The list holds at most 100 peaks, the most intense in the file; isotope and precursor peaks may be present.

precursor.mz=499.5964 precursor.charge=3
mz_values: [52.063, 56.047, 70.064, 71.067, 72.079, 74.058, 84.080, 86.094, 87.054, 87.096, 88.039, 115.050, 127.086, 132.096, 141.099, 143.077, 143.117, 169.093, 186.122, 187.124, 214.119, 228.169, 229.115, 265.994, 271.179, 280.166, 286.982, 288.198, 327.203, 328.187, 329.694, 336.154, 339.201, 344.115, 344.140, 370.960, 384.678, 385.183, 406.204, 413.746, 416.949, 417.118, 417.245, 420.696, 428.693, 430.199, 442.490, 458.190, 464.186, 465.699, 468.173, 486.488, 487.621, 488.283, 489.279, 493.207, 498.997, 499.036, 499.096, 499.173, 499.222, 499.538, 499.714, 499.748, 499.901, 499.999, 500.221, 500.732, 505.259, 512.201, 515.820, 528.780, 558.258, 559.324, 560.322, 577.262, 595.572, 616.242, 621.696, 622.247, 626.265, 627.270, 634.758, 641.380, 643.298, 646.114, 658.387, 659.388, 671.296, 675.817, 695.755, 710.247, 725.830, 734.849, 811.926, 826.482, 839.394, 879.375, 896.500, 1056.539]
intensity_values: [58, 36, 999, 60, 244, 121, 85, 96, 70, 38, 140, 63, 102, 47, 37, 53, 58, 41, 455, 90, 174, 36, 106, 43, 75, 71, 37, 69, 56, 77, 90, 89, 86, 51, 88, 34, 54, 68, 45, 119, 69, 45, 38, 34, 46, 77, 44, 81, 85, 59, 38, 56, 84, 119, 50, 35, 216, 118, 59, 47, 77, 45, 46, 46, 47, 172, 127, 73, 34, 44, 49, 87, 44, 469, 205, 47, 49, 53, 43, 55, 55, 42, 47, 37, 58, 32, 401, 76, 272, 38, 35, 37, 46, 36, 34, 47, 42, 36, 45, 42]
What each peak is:
* 288.198 = y2 +LR
* 417.245 = y3 +E
* 488.283 = y4 +A
* 559.324 = y5 +A
* 280.166 = y5²⁺
* 658.387 = y6 +V
* 329.694 = y6²⁺
* 826.482 = y8 +PA
* 413.746 = y8²⁺
* 214.119 = b2 +NV
* 327.203 = b3 +I
* 671.296 = b6 +DDN
* 839.394 = b8 +PA
* 271.179 = y2-NH3
* 87.054 = a1
* 186.122 = a2
* 328.187 = int VID
* 339.201 = int PAVA
* 458.190 = int IDDN
* 70.064 = P immonium
* 72.079 = V immonium
* 86.094 = L/I immonium
* 88.039 = D immonium
* 71.067 = P immonium iso1
* 187.124 = a2 iso1
* 560.322 = y5 iso1
* 659.388 = y6 iso1
Peptide call: NVIDDNPAVAAELR, probability 99%
Molecular formula: C63H105N19O23; Explained intensity: 52%; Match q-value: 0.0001; Protein's organism: Haloferax mediterranei; Order not fixed by the main ion series: N1-V2, D4-N6, P7-A8, L13-R14

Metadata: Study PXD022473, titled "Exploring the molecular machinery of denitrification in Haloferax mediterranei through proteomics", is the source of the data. The material is from Haloferax mediterranei ATCC 33500. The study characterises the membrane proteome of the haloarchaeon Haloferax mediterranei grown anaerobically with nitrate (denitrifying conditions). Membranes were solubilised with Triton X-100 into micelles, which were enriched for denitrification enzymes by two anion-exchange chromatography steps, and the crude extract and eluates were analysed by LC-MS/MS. Sample conditions: strain: R-4 (ATCC 33500); material: membrane fraction (detergent micelles); genotype: wild type; treatment: anaerobic with 50 mM nitrate (denitrifying); time: 6 days anaerobic incubation; medium: 20% salt water with 0.5% yeast extract; extract: Triton X-100 solubilised membrane proteins; method: reversed-phase peptide LC, positive ESI QTOF, Auto MS/MS. Digestion: trypsin. Fragmentation mode: CID.